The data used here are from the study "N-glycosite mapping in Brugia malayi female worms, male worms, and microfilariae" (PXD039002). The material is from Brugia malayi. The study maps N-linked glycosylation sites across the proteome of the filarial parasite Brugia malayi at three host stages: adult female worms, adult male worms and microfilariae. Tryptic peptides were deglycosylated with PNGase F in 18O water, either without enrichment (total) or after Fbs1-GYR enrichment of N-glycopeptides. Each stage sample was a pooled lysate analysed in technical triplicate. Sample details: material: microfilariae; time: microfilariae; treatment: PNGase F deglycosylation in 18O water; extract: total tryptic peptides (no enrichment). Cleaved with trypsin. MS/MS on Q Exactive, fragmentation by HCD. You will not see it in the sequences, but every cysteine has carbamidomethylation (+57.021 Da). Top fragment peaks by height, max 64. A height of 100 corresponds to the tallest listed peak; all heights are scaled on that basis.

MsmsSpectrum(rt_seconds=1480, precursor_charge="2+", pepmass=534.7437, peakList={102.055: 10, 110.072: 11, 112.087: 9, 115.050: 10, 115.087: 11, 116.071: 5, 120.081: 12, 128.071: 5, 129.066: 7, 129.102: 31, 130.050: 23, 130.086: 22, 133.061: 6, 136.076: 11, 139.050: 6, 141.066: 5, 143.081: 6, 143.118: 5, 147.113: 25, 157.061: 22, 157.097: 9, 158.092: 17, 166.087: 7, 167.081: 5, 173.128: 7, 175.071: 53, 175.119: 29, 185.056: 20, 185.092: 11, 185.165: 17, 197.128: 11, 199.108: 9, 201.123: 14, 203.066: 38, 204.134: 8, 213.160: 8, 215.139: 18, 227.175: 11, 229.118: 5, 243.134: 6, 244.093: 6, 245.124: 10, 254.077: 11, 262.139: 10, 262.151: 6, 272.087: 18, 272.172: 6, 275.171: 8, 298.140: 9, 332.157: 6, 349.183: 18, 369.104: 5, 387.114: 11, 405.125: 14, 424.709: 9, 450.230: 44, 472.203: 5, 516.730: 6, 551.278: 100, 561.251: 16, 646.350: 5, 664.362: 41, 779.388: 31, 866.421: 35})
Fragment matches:
mz,ion
175.119,y1 +R
262.151,y2 +S
349.183,y3 +S
450.230,y4 +T
551.278,y5 +T
664.362,y6 +L
779.388,y7 +D
866.421,y8 +S
203.066,b2 +DS
405.125,b4 +SD
158.092,y1-17
245.124,y2-17
332.157,y3-17
646.350,y6-18
424.709,y8-18^2+
185.056,b2-18
272.087,b3-18
387.114,b4-18
175.071,a2
197.128,LT-18 internal
201.123,DL-28 internal
215.139,LT internal
229.118,DL internal
112.087,immonium R-17
Leading candidate: DSSDLTTSSR (99%)
Monoisotopic mass: 1067.4731 Da | Backbone bonds with an ion: 8 of 9 | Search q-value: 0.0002 | Precursor neutral mass: 1067.473 Da | Stretches of unproven order: D1-S2